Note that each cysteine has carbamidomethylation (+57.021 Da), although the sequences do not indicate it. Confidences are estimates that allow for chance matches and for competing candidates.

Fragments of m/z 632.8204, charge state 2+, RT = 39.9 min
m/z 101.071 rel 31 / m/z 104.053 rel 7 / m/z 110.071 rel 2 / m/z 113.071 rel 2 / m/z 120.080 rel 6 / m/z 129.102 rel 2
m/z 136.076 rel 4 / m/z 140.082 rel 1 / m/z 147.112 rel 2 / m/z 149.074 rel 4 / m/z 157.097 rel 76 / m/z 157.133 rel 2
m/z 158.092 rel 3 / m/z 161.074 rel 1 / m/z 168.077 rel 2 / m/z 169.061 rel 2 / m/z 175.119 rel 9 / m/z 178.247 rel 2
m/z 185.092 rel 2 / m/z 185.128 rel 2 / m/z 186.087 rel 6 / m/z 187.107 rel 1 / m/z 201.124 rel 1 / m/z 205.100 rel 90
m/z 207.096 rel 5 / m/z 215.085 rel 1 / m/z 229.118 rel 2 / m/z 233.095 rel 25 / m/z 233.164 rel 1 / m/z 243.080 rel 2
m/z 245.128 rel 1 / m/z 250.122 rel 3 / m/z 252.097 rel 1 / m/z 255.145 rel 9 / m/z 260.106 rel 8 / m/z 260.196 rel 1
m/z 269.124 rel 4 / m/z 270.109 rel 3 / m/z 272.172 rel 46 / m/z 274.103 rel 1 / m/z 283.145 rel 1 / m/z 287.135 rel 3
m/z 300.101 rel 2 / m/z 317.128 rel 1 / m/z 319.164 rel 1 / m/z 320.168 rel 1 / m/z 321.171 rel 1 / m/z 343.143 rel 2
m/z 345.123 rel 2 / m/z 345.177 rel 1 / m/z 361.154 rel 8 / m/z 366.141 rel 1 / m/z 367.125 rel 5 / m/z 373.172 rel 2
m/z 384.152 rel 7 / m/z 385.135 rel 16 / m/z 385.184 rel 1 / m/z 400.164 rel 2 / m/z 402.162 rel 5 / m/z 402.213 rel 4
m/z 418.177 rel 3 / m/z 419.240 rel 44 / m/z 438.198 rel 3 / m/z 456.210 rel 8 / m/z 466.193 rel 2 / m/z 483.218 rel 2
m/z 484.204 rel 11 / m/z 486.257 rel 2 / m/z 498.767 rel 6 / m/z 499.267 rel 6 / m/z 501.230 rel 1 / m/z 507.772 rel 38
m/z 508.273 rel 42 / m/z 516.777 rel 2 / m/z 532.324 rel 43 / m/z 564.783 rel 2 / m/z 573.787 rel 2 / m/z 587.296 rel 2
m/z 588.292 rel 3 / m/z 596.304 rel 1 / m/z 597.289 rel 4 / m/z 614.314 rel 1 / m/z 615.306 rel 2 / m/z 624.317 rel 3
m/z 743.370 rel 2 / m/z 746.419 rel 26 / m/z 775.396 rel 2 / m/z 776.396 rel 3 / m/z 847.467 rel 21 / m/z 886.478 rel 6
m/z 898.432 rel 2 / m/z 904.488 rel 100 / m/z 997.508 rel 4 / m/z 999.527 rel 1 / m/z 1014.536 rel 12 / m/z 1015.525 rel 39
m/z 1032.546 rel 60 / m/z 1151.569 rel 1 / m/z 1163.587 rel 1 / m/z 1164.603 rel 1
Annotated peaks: y(1) (175.119), y(2) (272.172), y(3) (419.240), y(4) (532.324), y(6) (746.419), y(7) (847.467), y(8) (904.488), y(9) (1032.546), y(9)++ (516.777), y(10) (1163.587), b(2) (233.095), b(3) (361.154), b(4) (418.177), y(1)-NH3 (158.092), y(2)-NH3 (255.145), y(3)-NH3 (402.213), y(8)-H2O (886.478), y(9)-H2O (1014.536), y(9)-NH3 (1015.525), y(9)-H2O++ (507.772), y(10)-NH3++ (573.787), b(2)-H2O (215.085), b(3)-H2O (343.143), b(4)-H2O (400.164), a(2) (205.100), internal-QG (186.087), internal-FP (245.128), internal-MQ (260.106), internal-QGT-H2O (269.124), internal-GTD (274.103), internal-QGT (287.135), internal-MQG (317.128), internal-GTDV (373.172), internal-QGTD (402.162), imm Q (101.071), imm M (104.053), imm F (120.080), y(9)-H2O++ 13C (508.273)
Shortlist:
1. TMQGTDVLFPR | very high
Mods: none; Formula: C55H89N15O17S; Calculated monoisotopic mass: 1263.6282 Da; Precursor error: -1.5 ppm; Bond coverage: 9 of 10; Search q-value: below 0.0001

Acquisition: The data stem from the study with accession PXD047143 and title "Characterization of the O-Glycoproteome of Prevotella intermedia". Organism of origin: Prevotella intermedia ATCC 25611 = DSM 20706. Sample details: strain: ATCC 25611. Proteolysis: trypsin. MS instrument: Orbitrap Fusion Lumos.